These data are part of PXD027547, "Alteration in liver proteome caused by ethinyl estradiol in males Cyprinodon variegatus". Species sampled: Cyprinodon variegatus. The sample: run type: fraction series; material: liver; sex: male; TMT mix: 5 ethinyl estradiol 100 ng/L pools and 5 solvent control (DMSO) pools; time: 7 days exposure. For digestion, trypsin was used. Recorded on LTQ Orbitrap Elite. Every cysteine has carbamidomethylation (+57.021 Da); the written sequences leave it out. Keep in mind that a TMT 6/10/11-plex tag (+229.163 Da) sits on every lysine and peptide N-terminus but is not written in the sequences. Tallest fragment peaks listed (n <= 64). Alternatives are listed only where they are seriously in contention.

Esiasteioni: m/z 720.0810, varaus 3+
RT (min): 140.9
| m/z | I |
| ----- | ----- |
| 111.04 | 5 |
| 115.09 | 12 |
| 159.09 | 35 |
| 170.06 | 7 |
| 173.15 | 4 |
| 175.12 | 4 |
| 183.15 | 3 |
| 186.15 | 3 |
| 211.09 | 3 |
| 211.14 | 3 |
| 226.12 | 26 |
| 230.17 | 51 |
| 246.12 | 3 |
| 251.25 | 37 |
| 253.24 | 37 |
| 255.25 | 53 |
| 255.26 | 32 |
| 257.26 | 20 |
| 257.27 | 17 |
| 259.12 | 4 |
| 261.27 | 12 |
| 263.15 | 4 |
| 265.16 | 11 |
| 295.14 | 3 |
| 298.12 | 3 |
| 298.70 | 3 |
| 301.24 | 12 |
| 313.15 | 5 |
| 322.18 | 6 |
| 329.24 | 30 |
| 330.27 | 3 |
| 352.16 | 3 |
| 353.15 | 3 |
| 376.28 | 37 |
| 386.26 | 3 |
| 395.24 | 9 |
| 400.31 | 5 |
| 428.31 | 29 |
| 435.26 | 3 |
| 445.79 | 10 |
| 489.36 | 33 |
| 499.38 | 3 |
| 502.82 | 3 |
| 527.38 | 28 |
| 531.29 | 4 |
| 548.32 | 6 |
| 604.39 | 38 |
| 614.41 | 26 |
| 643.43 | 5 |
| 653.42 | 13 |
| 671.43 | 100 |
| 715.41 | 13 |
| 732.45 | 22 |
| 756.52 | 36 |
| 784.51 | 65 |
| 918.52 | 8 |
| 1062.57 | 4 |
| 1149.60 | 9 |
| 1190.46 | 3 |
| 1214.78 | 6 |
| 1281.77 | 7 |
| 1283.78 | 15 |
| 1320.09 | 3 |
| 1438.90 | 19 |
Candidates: {"VVVSGLPQSGSWQDLK": "high, 99%"}
Modifications: only the fixed ones | Molecular formula: C92[13C]8H162N22[15N]2O28 | Mass error: +0.6 ppm | Matched intensity: 63% | Bonds covered: 13 of 15 | Stretches of unproven order: P7-Q8, G10-S11
Peak identities: [(376.28, "y1 +K"), (489.36, "y2 +L"), (604.39, "y3 +D"), (732.45, "y4 +Q"), (918.52, "y5 +W"), (1062.57, "y7 +GS"), (1149.60, "y8 +S"), (329.24, "b1 +V"), (428.31, "b2 +V"), (527.38, "b3 +V"), (614.41, "b4 +S"), (671.43, "b5 +G"), (784.51, "b6 +L"), (715.41, "y4-NH3"), (653.42, "b5-H2O"), (301.24, "a1"), (400.31, "a2"), (499.38, "a3"), (643.43, "a5"), (756.52, "a6"), (183.15, "int(LP-CO)"), (211.14, "int(LP)"), (226.12, "int(PQ)"), (295.14, "int(PQS-H2O)"), (313.15, "int(PQS)"), (159.09, "immonium W"), (230.17, "intact tag")]